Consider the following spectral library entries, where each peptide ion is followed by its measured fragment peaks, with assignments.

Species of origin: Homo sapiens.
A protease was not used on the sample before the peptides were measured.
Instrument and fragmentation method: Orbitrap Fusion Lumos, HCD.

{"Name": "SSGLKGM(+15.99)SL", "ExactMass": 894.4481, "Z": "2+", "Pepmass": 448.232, "MZ": [110.0715, 120.0809, 129.0659, 129.1024, 132.1021, 136.0758, 143.1180, 147.0765, 147.1131, 155.0817, 157.0610, 165.0546, 166.0864, 171.0764, 171.1129, 173.0921, 173.1286, 175.0714, 177.1022, 182.0812, 185.1652, 189.0872, 199.1803, 201.0869, 201.1234, 214.0824, 217.0821, 219.1339, 226.1184, 339.7244, 347.7039, 360.0282, 361.0260, 361.7019, 362.0259, 370.2502, 371.6594, 377.6591, 386.6640, 392.6627, 396.2102, 401.6697, 439.2679, 444.2130, 454.7458, 468.7418, 472.2997, 487.2883, 503.2653, 511.2864, 525.2841, 530.2893, 551.2867, 585.3379, 590.2958, 613.3307, 631.3416, 657.3935, 677.3282, 703.3835, 721.3918, 746.3535, 764.3605, 808.4239], "h": [35, 44, 31, 100, 28, 30, 34, 72, 11, 18, 15, 10, 26, 19, 12, 25, 18, 54, 19, 13, 11, 20, 11, 12, 23, 15, 19, 32, 13, 11, 13, 13, 13, 13, 28, 13, 10, 10, 18, 13, 10, 18, 12, 17, 11, 14, 10, 15, 13, 26, 15, 15, 22, 14, 23, 13, 10, 30, 26, 15, 67, 14, 25, 16], "assignment": ["", "", "", "", "y1", "", "", "a2", "", "", "b2-H2O", "", "", "", "", "", "", "b2", "", "", "", "", "", "", "y2-H2O", "b3-H2O", "", "y2", "", "", "", "", "", "", "", "", "", "", "", "", "", "", "", "", "", "", "", "y5-CH4SO", "", "", "", "b6", "y5", "", "", "b7-CH4SO", "", "y7-CH4SO", "b7", "y7-H2O", "y7", "b8-H2O", "b8", "y8"]}
Estimated confidence: 99%